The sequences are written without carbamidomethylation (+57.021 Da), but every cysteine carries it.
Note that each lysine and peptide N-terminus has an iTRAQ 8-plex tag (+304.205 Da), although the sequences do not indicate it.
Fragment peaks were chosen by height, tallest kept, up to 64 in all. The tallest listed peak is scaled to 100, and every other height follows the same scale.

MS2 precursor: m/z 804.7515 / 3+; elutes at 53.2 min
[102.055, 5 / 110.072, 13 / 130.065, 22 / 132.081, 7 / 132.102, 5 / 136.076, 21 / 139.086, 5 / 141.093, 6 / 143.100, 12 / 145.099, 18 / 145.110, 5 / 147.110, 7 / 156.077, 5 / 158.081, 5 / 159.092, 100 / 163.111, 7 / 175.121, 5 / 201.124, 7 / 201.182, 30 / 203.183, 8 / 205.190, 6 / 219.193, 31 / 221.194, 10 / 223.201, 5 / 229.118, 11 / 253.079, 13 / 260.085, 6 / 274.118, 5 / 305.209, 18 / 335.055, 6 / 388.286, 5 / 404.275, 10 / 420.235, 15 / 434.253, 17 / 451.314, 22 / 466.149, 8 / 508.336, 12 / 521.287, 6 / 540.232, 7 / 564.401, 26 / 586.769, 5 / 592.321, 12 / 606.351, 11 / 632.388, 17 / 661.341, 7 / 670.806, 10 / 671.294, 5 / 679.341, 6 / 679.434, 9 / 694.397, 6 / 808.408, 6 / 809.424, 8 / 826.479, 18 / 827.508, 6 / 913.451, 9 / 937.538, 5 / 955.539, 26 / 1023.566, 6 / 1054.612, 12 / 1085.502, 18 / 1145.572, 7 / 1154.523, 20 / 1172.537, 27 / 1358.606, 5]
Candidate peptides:
* ESASFSGDSWVEFDKL (90%)
Formula: C95[13C]14H162N24[15N]2O35; Precursor error: +9.1 ppm; Explained intensity: 40%; Cleavages seen: 11 of 15; From protein: Putative basement membrane-specific heparan sulfate proteoglycan core protein isoform X11 (C7M84_005268, A0A3R7SUV3); Precursor neutral mass: 2411.233 Da; Termini: one end was not made by the enzyme; Order not fixed by the main ion series: S4-S6, G7-D8, E12-F13
Fragment assignments:
102.055: immonium E
132.102: y1
159.092: immonium W
260.085: int SGD
434.253: b1
521.287: b2
564.401: y2
592.321: b3
661.341: b4-H2O
679.434: y3
808.408: b5-H2O
913.451: b6
937.538: y5-H2O
955.539: y5
1054.612: y6
1085.502: b8
1154.523: b9-H2O
1172.537: b9
1358.606: b10

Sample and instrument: The sample under study is from Penaeus vannamei. Recorded for this sample: material: hepatopancreas; treatment: white spot syndrome virus infection; time: 12 h post infection. Enzyme used for proteolysis: trypsin. Instrument used: Q Exactive HF.